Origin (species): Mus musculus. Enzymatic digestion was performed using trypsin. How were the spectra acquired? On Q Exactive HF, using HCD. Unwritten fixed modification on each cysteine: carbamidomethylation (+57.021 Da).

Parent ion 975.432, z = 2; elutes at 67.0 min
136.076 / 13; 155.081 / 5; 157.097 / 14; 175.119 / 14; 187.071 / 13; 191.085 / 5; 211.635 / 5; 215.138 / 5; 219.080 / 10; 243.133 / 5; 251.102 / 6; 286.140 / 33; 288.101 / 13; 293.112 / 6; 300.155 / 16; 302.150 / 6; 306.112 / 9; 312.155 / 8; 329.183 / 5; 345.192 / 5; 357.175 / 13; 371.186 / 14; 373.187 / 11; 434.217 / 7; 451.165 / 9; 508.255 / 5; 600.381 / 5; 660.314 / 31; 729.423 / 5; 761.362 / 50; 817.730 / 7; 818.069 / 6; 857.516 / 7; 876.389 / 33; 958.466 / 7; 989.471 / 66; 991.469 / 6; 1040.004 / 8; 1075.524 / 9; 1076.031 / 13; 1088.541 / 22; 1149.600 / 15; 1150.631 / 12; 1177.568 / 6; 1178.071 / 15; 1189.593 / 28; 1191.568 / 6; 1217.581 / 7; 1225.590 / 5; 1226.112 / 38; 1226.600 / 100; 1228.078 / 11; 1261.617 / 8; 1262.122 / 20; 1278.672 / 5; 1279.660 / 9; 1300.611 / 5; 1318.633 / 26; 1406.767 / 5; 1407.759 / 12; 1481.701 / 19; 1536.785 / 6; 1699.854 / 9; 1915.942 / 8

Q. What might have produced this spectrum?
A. SMSYYETVLDTPEMQR
Confidence: 99%
Lower-ranked matches: none in contention

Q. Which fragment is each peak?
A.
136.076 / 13 imm(Y); 155.081 / 5 ?; 157.097 / 14 ?; 175.119 / 14 y1; 187.071 / 13 ?; 191.085 / 5 a2; 211.635 / 5 ?; 215.138 / 5 ?; 219.080 / 10 b2; 243.133 / 5 ?; 251.102 / 6 ?; 286.140 / 33 ?; 288.101 / 13 b3-H2O; 293.112 / 6 ?; 300.155 / 16 ?; 302.150 / 6 ?; 306.112 / 9 b3; 312.155 / 8 ?; 329.183 / 5 ?; 345.192 / 5 ?; 357.175 / 13 ?; 371.186 / 14 ?; 373.187 / 11 ?; 434.217 / 7 y3; 451.165 / 9 b4-H2O; 508.255 / 5 ?; 600.381 / 5 ?; 660.314 / 31 y5; 729.423 / 5 ?; 761.362 / 50 y6; 817.730 / 7 ?; 818.069 / 6 ?; 857.516 / 7 ?; 876.389 / 33 y7; 958.466 / 7 ?; 989.471 / 66 y8; 991.469 / 6 ?; 1040.004 / 8 ?; 1075.524 / 9 ?; 1076.031 / 13 ?; 1088.541 / 22 y9; 1149.600 / 15 ?; 1150.631 / 12 ?; 1177.568 / 6 ?; 1178.071 / 15 ?; 1189.593 / 28 y10; 1191.568 / 6 ?; 1217.581 / 7 ?; 1225.590 / 5 ?; 1226.112 / 38 ?; 1226.600 / 100 ?; 1228.078 / 11 ?; 1261.617 / 8 ?; 1262.122 / 20 ?; 1278.672 / 5 ?; 1279.660 / 9 ?; 1300.611 / 5 y11-H2O; 1318.633 / 26 y11; 1406.767 / 5 ?; 1407.759 / 12 ?; 1481.701 / 19 y12; 1536.785 / 6 ?; 1699.854 / 9 ?; 1915.942 / 8 ?

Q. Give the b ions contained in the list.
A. b2 and b3.

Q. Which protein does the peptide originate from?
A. Nebulin (Neb, A0A571BF58), residues 6850 to 6865 (not unique: other genes encoding it, 1).

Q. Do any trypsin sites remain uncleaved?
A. No, none.

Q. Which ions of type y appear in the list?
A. y1, y3, y5, y6, y7, y8, y9, y10, y11 and y12.